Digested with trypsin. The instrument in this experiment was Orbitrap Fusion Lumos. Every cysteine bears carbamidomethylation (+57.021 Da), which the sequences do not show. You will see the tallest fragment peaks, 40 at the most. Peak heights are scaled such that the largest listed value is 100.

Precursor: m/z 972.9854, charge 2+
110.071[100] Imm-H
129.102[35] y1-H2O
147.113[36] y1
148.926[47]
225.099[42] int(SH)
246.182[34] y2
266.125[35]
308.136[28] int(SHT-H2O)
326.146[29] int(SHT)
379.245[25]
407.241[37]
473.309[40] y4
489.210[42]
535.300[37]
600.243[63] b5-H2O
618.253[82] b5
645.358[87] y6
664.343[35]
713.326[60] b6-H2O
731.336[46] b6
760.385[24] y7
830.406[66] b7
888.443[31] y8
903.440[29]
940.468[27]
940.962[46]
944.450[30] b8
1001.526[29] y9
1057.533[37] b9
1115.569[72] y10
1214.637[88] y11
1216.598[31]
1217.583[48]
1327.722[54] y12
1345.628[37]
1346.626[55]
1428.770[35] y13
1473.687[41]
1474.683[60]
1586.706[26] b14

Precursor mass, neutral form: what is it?
A neutral mass of 1943.956 Da follows from (m/z − 1.00728) × 2.

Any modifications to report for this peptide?
No, nothing to report.

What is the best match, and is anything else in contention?
YESHTIVNLQDGDNIVK
Chance of being right: 0.99

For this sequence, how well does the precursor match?
Against the calculated m/z of 972.9867, the error is -1.3 ppm.